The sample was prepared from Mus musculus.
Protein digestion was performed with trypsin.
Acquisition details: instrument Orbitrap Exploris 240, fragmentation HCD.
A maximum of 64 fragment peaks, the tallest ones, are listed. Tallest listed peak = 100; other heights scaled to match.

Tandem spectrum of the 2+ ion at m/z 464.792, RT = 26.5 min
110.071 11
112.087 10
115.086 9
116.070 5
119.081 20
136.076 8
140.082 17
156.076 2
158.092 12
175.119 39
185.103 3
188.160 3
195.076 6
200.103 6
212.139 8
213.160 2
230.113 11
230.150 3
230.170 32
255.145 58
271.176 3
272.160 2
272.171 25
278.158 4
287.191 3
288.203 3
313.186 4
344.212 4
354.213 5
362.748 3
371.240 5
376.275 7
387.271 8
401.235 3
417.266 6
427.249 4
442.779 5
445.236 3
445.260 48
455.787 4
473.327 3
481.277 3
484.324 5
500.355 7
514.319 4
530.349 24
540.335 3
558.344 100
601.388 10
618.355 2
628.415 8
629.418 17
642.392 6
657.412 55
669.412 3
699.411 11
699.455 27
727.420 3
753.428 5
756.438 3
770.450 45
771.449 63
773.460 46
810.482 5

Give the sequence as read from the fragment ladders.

Precursor (2+) at m/z 464.792: neutral mass 927.569 Da.

y ladder, starting at 19.018 for water plus a proton, read from the C-terminus:
y1 175.119: +156.101 = R
y2 272.171: +97.052 = P
y3 371.240: +99.069 = V
y4 484.324: +113.084 = L/I
y6 642.392: +158.068 = a gap (could be A + S, or G + T, in either order)
MH+ exceeds the last y ion by 286.18, corresponding to G with the terminal +229.16

Starting from a proton (1.007), the b series reads from the N-terminus:
b1 287.191: +286.184 = G with the terminal +229.16
b2 344.212: +57.021 = G
b3 445.260: +101.048 = T
b4 558.344: +113.084 = L/I
b5 657.412: +99.068 = V
How far from the last b ion to MH+ minus water? 253.15 = a gap (could be P + R, in either order)

The sequence assigned to this spectrum is (+229.16)-GGTIVPR, and its computed mass is 927.570 Da. These steps cannot tell L from I.

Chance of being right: 0.99
Peak annotations: 175.12 = y1, 272.17 = y2, 371.24 = y3, 484.32 = y4, 642.39 = y6, 287.19 = b1, 344.21 = b2, 445.26 = b3, 558.34 = b4, 657.41 = b5, 158.09 = y1-NH3, 255.15 = y2-NH3, 354.21 = y3-NH3, 313.19 = y6-NH3++, 427.25 = b3-H2O, 540.34 = b4-H2O, 417.27 = a3, 530.35 = a4, 629.42 = a5, 455.79 = prec-H2O++, 213.16 = internal-IV, 272.16 = internal-GTI, 112.09 = imm(R-NH3), 230.17 = tag ion